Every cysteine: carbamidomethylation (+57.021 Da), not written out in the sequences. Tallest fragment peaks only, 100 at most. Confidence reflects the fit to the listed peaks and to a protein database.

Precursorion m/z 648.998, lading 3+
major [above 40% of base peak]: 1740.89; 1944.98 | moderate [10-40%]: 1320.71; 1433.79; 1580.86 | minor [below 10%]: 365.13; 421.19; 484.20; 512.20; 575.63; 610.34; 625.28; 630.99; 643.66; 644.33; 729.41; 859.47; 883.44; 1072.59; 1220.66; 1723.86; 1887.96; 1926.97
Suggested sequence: GFCFITFK[+86.0368]EEEPVKK
Posterior probability: 0.85
Modifications: hydroxyisobutyrylation on K8; Elemental formula: C91H137N19O26S; Cleavages seen: 8 of 14; From protein: Heterogeneous nuclear ribonucleoprotein D0 (Hnrnpd, Q60668); Protein positions: 224-238; Taxon: Mus musculus; Residues the ladder does not order: K8-E9, E10-K15
What each peak is:
1740.89: y13
1944.98: parent
1580.86: y12
1433.79: y11
1320.71: y10
365.13: b3
1887.96: y14
512.20: b4
1723.86: y13-NH3
729.41: y6
1072.59: y8
610.34: y9++
625.28: b5

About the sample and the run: The sample comes from Mus musculus. Conditions of this sample: material: kidney. The peptides come from proteins digested with trypsin. Mass spectrometer: timsTOF Pro. Fragments with a clear isotope pattern were recalculated as singly charged ions.